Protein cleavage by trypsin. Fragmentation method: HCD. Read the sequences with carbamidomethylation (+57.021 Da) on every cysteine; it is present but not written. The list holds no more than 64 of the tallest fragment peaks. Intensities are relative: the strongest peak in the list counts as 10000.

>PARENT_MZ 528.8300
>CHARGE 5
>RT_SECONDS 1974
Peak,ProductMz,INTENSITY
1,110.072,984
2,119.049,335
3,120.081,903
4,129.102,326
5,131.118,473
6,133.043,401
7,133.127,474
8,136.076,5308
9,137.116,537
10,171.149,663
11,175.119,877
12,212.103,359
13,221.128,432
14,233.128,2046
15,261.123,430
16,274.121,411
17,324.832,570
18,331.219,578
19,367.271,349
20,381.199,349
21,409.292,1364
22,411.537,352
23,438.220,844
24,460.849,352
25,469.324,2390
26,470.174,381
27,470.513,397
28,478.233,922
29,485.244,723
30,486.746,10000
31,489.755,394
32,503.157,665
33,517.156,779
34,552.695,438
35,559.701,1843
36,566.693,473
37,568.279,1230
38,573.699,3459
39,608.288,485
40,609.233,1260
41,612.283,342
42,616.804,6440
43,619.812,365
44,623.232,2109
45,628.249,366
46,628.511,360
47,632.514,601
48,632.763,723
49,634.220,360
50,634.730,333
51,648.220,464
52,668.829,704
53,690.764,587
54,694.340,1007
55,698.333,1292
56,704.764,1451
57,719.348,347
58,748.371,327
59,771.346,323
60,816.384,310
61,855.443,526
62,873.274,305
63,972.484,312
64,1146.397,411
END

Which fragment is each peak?
y(1)	175.119
y(2)	331.219
y(6)^2	381.199
y(7)^2	438.220
y(8)	972.484
y(8)^2	486.746
y(8)^3	324.832
y(9)^2	568.279
y(10)^2	616.804
y(10)^3	411.537
y(11)^2	698.333
b(2)	274.121
b(8)	1146.397
b(8)^2	573.699
b(9)^2	623.232
b(10)^2	704.764
b(10)^3	470.174
y(8)-NH3^2	478.233
y(10)-NH3^2	608.288
internal PN	212.103
internal YP-CO	233.128
internal YP	261.123
immonium H	110.072
immonium C(cam)	133.043
immonium Y	136.076
b(10)^3 iso1	470.513

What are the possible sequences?
ICDCYHCHVYPYPNTAEERR
Probability: 0.99

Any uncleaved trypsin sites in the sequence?
1 in total, after R19.

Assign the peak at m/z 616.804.
m/z 616.804, ion y(10)^2, the last 10 residues (PYPNTAEERR), charge 2+.